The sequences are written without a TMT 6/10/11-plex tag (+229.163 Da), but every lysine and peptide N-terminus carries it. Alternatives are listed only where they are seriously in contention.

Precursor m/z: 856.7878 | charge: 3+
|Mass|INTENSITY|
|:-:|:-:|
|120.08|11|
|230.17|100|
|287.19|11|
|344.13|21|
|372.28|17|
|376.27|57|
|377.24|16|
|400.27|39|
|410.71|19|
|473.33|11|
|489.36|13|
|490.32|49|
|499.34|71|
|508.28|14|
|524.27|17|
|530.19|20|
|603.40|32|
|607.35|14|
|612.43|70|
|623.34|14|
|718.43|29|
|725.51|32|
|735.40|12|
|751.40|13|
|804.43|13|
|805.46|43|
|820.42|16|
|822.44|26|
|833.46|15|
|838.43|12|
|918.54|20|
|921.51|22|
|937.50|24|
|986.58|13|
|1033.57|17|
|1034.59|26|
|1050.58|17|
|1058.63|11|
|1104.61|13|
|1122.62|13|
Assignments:
mz,ion
376.27,y1 +K
490.32,y2 +N
603.40,y3 +L
718.43,y4 +D
805.46,y5 +S
918.54,y6 +L
1033.57,y7 +D
1104.61,y8 +A
377.24,b1 +F
508.28,b2 +M
607.35,b3 +V
735.40,b4 +Q
822.44,b5 +S
921.51,b6 +V
1034.59,b7 +L
804.43,b5-18
120.08,imm(F)
230.17,intact tag
Top candidate: FMVQSVLAPM[Oxidation]DADLSDLNK, probability 60% or FM[Oxidation]VQSVLAPMDADLSDLNK, probability 35%

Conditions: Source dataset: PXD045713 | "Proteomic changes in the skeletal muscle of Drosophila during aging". organism=Drosophila melanogaster. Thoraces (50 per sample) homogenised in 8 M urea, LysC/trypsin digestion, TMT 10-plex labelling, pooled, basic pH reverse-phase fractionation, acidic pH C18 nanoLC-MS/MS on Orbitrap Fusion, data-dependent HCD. Sample conditions: run type: fraction series; strain: w1118; material: thorax (skeletal muscle), male; mixed conditions: age 1 week and 8 weeks; fraction: 10. The proteins were cleaved with trypsin. Instrument: Orbitrap Fusion, HCD.